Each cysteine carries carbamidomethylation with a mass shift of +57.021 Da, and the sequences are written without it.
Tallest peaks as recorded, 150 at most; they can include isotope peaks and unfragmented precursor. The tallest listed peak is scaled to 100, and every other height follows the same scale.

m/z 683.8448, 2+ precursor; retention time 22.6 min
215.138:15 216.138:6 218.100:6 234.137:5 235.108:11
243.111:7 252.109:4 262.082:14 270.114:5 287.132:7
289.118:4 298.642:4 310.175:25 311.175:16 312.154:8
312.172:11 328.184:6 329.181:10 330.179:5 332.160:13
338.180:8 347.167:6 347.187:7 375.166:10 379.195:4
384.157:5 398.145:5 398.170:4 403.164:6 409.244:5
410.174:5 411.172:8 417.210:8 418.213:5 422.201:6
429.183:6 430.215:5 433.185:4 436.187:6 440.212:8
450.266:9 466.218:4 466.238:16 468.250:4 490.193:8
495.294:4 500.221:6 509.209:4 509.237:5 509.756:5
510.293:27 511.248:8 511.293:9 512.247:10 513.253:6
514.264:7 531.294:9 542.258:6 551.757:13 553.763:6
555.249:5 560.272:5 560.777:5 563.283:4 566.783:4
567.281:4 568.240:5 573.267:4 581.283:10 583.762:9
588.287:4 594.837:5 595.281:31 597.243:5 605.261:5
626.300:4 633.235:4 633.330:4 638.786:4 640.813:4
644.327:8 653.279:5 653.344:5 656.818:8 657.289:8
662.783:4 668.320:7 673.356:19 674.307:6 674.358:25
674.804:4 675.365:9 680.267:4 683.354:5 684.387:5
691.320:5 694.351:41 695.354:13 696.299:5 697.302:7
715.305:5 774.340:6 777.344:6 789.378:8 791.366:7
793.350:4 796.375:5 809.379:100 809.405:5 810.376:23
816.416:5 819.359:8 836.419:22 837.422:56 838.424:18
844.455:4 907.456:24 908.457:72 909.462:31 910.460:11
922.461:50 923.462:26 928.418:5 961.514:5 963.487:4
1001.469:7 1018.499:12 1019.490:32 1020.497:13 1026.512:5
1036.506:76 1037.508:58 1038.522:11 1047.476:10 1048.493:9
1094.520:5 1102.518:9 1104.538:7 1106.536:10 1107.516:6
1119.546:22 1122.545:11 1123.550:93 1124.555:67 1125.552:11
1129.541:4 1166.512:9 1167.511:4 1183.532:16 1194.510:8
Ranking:
1. MLSQAMQPLGYK (prob. 90%)
Calculated monoisotopic mass: 1365.6785 Da; Matched intensity: 6%; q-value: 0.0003; Stretches of unproven order: M1-L2, M6-G10, Y11-K12
Labelled peaks: y2 (310.175), y8 (907.456), y7 (836.419), b3 (332.160), y9-NH3 (1018.499), y10 (1122.545), y10-H2O (1104.538)

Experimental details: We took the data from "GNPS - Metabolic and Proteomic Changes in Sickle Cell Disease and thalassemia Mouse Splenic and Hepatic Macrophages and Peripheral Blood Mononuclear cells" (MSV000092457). Sample: Mus musculus. Conditions of this sample: material: spleen macrophages; health: beta-thalassemia; genotype: Hbbth3/+ (heterozygous beta1/beta2 globin deletion). Peptides were produced with trypsin as the protease. The mass spectrometer used for acquisition was timsTOF Pro 2.